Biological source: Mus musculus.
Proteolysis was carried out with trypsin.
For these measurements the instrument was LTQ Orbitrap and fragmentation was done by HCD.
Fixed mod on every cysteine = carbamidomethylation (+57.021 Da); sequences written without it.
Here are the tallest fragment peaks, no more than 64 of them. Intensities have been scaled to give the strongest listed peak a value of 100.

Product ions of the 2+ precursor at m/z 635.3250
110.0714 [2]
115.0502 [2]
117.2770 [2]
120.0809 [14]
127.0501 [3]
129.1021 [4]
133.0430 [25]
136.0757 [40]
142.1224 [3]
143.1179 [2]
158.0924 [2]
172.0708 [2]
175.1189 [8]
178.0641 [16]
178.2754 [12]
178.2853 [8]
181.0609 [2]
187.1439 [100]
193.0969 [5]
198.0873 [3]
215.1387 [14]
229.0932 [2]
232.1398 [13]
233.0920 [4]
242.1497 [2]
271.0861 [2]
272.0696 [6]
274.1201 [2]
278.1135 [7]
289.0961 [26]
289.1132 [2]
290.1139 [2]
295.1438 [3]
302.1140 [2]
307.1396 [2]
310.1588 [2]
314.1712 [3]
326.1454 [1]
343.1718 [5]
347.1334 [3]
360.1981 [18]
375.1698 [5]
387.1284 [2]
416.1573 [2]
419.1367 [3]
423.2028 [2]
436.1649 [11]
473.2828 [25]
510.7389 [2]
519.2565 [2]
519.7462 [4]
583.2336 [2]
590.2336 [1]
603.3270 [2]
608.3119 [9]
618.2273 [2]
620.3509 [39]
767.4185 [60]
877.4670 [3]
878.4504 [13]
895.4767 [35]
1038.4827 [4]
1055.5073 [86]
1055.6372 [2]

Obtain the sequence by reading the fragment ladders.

Precursor: m/z 635.3250; charge: 2+; neutral mass: 1268.635 Da.

y ions in order from the C-terminus, measured from water plus a proton (19.018):
y1 175.1189: +156.1011 = R
y2 232.1398: +57.0209 = G
y3 360.1981: +128.0583 = Q
y4 473.2828: +113.0847 = L/I
y5 620.3509: +147.0681 = F
y6 767.4185: +147.0676 = F
y7 895.4767: +128.0582 = Q
y8 1055.5073: +160.0306 = C(+57.02)
Last y ion to whole peptide (MH+): 214.14 = a gap consistent with L/I + T

b series, read from the N-terminus, beginning at a proton (1.007):
b2 215.1387: +214.1314 = a gap consistent with L/I + T
b3 375.1698: +160.0311 = C(+57.02)

These singly charged ions give only part of the sequence: [gap 214.1314]CQFFLQGR. L = Leu or Ile.

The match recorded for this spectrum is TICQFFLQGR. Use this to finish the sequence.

214.1314: TI, 214.132 by calculation
The whole peptide comes to 1268.634 Da, against 1268.635 measured.

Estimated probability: 0.99
Matched peaks: y(1) at 175.1189, y(2) at 232.1398, y(3) at 360.1981, y(4) at 473.2828, y(5) at 620.3509, y(6) at 767.4185, y(7) at 895.4767, y(8) at 1055.5073, b(2) at 215.1387, b(3) at 375.1698, y(1)-NH3 at 158.0924, y(3)-NH3 at 343.1718, y(5)-NH3 at 603.3270, y(7)-NH3 at 878.4504, y(8)-NH3 at 1038.4827, y(8)-NH3 2+ at 519.7462, a(2) at 187.1439, internal LQ at 242.1497, internal IC at 274.1201, internal CQ at 289.0961, internal FF at 295.1438, internal QFF at 423.2028, internal CQF at 436.1649, internal CQFF at 583.2336, immonium F at 120.0809, immonium C(cam) at 133.0430